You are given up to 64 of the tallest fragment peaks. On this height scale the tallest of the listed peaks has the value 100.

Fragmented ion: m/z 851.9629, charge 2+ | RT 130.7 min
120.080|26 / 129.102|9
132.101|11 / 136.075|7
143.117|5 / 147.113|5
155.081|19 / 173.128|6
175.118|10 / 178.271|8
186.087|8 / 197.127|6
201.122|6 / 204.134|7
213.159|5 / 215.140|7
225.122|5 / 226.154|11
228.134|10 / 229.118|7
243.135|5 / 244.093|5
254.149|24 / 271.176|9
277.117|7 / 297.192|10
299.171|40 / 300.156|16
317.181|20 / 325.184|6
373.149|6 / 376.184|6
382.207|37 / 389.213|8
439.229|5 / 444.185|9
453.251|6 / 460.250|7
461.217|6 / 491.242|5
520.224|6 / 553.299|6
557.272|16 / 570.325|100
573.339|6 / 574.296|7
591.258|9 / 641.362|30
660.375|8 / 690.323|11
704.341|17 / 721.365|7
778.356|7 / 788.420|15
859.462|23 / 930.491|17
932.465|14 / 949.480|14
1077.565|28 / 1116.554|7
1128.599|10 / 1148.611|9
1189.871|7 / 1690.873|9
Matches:
1. LANFGAFVEIAPGVQGL (very high, 99%)
Formula: C80H123N19O22
Calculated monoisotopic mass: 1701.9090 Da
Mass error: +1.3 ppm
Matched intensity: 58%
Cleavages seen: 8 of 16
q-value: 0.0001
From protein: Small ribosomal subunit protein bS1 (rpsA, Q99U14)
Location: 289-305
Organism: Staphylococcus aureus
Termini: one end was not made by the enzyme
Stretches of unproven order: L1-N3, F4-A6, V8-E9, P12-V14, Q15-G16
What each peak is:
120.080|26 "immonium F" / 129.102|9 "?"
132.101|11 "y1" / 136.075|7 "?"
143.117|5 "?" / 147.113|5 "?"
155.081|19 "internal PG" / 173.128|6 "?"
175.118|10 "?" / 178.271|8 "?"
186.087|8 "internal AN" / 197.127|6 "?"
201.122|6 "internal VE-CO" / 204.134|7 "?"
213.159|5 "?" / 215.140|7 "internal EI-CO"
225.122|5 "internal EI-H2O" / 226.154|11 "?"
228.134|10 "internal VQ" / 229.118|7 "internal VE"
243.135|5 "internal EI" / 244.093|5 "?"
254.149|24 "internal PGV" / 271.176|9 "a3"
277.117|7 "?" / 297.192|10 "?"
299.171|40 "b3" / 300.156|16 "y3-NH3"
317.181|20 "y3" / 325.184|6 "internal APGV"
373.149|6 "?" / 376.184|6 "internal FVE"
382.207|37 "internal PGVQ" / 389.213|8 "?"
439.229|5 "internal PGVQG" / 444.185|9 "?"
453.251|6 "?" / 460.250|7 "?"
461.217|6 "?" / 491.242|5 "?"
520.224|6 "?" / 553.299|6 "y6-NH3"
557.272|16 "b6-NH3" / 570.325|100 "y6"
573.339|6 "?" / 574.296|7 "b6"
591.258|9 "?" / 641.362|30 "y7"
660.375|8 "?" / 690.323|11 "?"
704.341|17 "b7-NH3" / 721.365|7 "b7"
778.356|7 "?" / 788.420|15 "?"
859.462|23 "?" / 930.491|17 "?"
932.465|14 "?" / 949.480|14 "b9"
1077.565|28 "?" / 1116.554|7 "?"
1128.599|10 "?" / 1148.611|9 "?"
1189.871|7 "?" / 1690.873|9 "?"

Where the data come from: Taxon: Staphylococcus aureus. Protease: trypsin. Mass spectrometer: Orbitrap Fusion Lumos.